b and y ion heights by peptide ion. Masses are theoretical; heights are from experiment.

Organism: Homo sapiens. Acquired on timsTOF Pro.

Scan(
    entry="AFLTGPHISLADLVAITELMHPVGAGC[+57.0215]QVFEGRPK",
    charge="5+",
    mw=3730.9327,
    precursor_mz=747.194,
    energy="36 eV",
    mz=[1501.758, 1435.794, 1336.726, 1305.637, 1248.615, 1223.642, 1198.614, 1177.578, 1149.080, 1113.562, 1108.615, 1057.020, 1037.578, 1006.496, 960.526, 941.974, 925.507, 924.494, 885.432, 837.462, 832.468, 819.912, 751.383, 733.399, 724.378, 668.867, 589.293, 587.319, 586.331, 519.293, 490.266, 457.288, 433.245, 419.235, 367.203, 219.113],
    rel_int=[12, 23, 31, 15, 23, 43, 41, 4, 28, 24, 34, 24, 26, 29, 24, 34, 16, 27, 29, 25, 16, 8, 31, 100, 28, 33, 27, 39, 67, 30, 33, 37, 32, 3, 35, 21],
    ann=["y14", "b14", "b13", "y12", "y11", "b12", "y22^2", "y10", "y21^2", "y20^2", "b11", "y19^2", "b10", "y18^2", "y8", "y17^2", "b18^2", "b9", "y16^2", "b8", "y7", "y15^2", "y14^2", "y6", "b7", "b13^2", "y10^2", "b6", "y5", "b10^2", "b5", "y4", "b4", "b8^2", "y6^2", "b2"]
)

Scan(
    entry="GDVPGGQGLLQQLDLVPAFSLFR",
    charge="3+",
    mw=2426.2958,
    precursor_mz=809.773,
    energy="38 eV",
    mz=[1491.780, 1378.696, 1164.641, 1049.614, 1022.527, 936.530, 894.468, 837.462, 781.384, 740.409, 669.372, 522.303],
    rel_int=[29, 33, 44, 35, 26, 30, 5, 100, 41, 40, 77, 35],
    ann=["b15", "b14", "y10", "y9", "b11", "y8", "b10", "y7", "b9", "y6", "y5", "y4"]
)

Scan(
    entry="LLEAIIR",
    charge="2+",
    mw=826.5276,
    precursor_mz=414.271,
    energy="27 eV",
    mz=[714.451, 601.367, 472.324, 427.255, 401.287, 288.203, 227.175],
    rel_int=[23, 100, 24, 25, 3, 23, 41],
    ann=["y6", "y5", "y4", "b4", "y3", "y2", "b2"]
)

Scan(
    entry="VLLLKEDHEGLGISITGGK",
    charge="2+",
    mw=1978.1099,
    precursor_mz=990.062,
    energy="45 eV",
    mz=[1417.805, 1412.702, 1247.699, 1031.573, 902.531, 732.425, 562.320, 475.287, 439.328, 362.203, 326.244],
    rel_int=[47, 51, 33, 81, 60, 91, 100, 75, 60, 89, 96],
    ann=["b13", "y14", "b11", "y11", "y10", "y8", "y6", "y5", "b4", "y4", "b3"]
)

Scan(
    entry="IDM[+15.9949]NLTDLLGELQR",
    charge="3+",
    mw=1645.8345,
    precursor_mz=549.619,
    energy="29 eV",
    mz=[932.439, 828.494, 819.355, 715.410, 603.281, 602.326, 545.304, 490.197, 416.262, 376.154],
    rel_int=[55, 35, 36, 51, 69, 100, 82, 93, 74, 58],
    ann=["b8", "y7", "b7", "y6", "b5", "y5", "y4", "b4", "y3", "b3"]
)

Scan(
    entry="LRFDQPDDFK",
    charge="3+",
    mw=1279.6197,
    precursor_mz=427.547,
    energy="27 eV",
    mz=[660.346, 621.288, 532.288, 524.235, 417.261, 409.208, 294.181],
    rel_int=[61, 49, 55, 49, 53, 12, 100],
    ann=["b5", "y5", "b4", "y4", "b3", "y3", "y2"]
)

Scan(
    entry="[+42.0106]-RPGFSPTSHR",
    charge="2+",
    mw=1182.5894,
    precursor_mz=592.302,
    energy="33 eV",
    mz=[785.394, 684.346, 597.310, 500.262, 312.178],
    rel_int=[36, 58, 72, 100, 67],
    ann=["b7", "b6", "y5", "b4", "y2"]
)